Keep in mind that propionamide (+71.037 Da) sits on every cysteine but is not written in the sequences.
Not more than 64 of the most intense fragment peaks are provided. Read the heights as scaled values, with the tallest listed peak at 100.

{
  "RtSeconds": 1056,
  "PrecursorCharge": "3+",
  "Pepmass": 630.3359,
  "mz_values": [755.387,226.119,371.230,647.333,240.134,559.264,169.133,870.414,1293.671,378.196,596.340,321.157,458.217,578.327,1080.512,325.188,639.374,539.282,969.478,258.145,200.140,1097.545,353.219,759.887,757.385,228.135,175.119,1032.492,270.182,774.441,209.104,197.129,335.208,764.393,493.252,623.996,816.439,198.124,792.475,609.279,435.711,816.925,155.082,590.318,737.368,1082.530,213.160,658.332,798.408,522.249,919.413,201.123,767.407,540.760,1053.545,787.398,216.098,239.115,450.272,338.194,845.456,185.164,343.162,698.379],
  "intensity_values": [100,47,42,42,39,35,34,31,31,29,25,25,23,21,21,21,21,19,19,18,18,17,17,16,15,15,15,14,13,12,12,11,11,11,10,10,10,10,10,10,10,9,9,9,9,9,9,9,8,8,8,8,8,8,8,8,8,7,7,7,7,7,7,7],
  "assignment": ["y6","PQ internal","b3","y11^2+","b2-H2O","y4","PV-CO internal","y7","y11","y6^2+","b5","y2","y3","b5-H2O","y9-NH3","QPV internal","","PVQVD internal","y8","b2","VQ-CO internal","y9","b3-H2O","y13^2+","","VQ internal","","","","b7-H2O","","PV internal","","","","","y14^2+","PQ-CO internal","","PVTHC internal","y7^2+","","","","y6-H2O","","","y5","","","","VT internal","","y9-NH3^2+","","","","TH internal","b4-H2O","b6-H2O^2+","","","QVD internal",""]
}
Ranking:
- EKLPQPVQVDPVTHCK, 0.99
PTMs: only the fixed ones
Molecular formula: C83H137N23O25S
Bonds covered: 11 of 15
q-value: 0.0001
Protein match: Integrin beta-1 (Itgb1, P09055)
Species: Mus musculus
Observed mass: 1887.986 Da

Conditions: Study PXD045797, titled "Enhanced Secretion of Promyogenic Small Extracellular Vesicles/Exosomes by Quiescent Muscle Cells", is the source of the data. Species: Mus musculus. The study asks how small extracellular vesicles (exosomes) secreted by C2C12 muscle cells differ between cell states: proliferating myoblasts, quiescent (G0) myoblasts and differentiated myotubes. Exosomes were purified by ultracentrifugation and profiled by LC-MS/MS proteomics. Conditions of this sample: strain: C2C12A2 myoblast subclone; material: small extracellular vesicles (exosomes) from culture supernatant; extract: ultracentrifugation exosome pellet, SDS-PAGE in-gel trypsin digest. The sample was digested using trypsin. Fragmentation: HCD; instrument: Orbitrap Exploris 240.